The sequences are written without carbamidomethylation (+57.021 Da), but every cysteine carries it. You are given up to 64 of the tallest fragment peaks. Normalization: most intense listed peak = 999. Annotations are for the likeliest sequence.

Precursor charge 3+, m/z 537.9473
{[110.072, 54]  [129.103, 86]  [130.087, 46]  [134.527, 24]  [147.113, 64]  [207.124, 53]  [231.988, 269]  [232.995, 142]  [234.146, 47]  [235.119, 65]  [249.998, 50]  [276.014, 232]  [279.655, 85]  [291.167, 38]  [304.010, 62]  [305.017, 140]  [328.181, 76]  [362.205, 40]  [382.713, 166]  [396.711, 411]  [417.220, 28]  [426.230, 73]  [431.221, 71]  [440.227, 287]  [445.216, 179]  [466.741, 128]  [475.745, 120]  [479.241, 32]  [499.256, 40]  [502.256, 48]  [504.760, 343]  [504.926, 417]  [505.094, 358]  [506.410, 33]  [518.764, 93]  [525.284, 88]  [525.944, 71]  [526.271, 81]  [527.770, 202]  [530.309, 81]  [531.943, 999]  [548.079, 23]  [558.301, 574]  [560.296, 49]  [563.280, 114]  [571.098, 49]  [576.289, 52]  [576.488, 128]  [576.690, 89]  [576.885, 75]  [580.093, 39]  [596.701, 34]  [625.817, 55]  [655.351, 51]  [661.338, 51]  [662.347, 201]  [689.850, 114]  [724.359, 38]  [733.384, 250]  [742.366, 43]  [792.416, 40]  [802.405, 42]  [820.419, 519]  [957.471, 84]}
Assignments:
110.07  Imm-H
129.10  y1-H2O
130.09  y1-NH3
147.11  y1
207.12  PH-CO internal
234.15  y2
235.12  PH internal
279.66  b5++
291.17  y3
328.18  b6++
362.21  y4
396.71  b7++
417.22  a4
431.22  b8-H2O++
440.23  b8++
445.22  b4
466.74  b9-H2O++
475.75  b9++
479.24  y10++
518.76  y11-H2O++
525.28  b10++
527.77  y11++
530.31  a5
531.94  precursor-H2O+++
558.30  b5
563.28  y6
625.82  b12++
655.35  b6
661.34  b13++
662.35  y7
689.85  b14++
724.36  b15-H2O++
733.38  y8
792.42  b7
802.41  y9-H2O
820.42  y9
957.47  y10
Sequence: RSNSLPHSAVSNAGSK (99%)
Formula: C65H110N24O24 | Theoretical neutral mass: 1610.8125 Da | Precursor error: +4.7 ppm | Taxon: Homo sapiens | Precursor neutral mass: 1610.820 Da

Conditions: The sample comes from Homo sapiens. Frag. method: HCD.